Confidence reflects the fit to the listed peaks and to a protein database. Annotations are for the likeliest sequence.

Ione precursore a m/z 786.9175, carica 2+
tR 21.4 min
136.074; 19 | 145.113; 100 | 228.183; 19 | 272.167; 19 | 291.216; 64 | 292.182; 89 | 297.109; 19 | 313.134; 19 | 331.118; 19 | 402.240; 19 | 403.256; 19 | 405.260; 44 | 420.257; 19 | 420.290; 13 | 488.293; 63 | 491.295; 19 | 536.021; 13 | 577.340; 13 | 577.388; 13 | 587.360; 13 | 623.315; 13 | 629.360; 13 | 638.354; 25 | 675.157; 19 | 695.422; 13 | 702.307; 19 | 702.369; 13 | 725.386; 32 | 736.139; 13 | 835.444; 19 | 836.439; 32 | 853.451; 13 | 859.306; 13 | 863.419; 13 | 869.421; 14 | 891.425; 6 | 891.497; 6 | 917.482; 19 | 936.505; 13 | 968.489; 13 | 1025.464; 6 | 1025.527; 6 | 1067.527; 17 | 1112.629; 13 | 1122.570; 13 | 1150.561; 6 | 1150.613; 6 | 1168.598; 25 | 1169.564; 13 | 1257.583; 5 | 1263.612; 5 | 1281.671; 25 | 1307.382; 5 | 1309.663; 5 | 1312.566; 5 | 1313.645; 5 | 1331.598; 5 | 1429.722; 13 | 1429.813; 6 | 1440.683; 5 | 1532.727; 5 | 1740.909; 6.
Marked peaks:
291.22 → y1
420.26 → y2
491.30 → y3
638.35 → y4
725.39 → y5
853.45 → y6
968.49 → y7
1168.60 → y9
1281.67 → y10
292.18 → b1
405.26 → b2
402.24 → y2-H2O
835.44 → y6-H2O
836.44 → y6-NH3
488.29 → b3-H2O
587.36 → b4-H2O
917.48 → b7-H2O
Match: [iTRAQ4plex]-FITVDQSFAEK[iTRAQ4plex], 0.90
Mods: an iTRAQ 4-plex tag on the N-terminus and an iTRAQ 4-plex tag on K11; Molecular formula: C67[13C]6H113N15[15N]2O21; Precursor mass error: -14.9 ppm; Matched intensity: 47%; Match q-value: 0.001; Source protein: Nucleoside diphosphate kinase (COLO4_12396, A0A1R3K110); Organism: Corchorus olitorius; Order not fixed by the main ion series: T3-V4

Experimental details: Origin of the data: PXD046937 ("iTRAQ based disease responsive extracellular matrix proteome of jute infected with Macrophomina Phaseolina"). Taxonomy: Corchorus olitorius. The peptides come from proteins digested with trypsin. Acquisition instrument: TripleTOF 6600.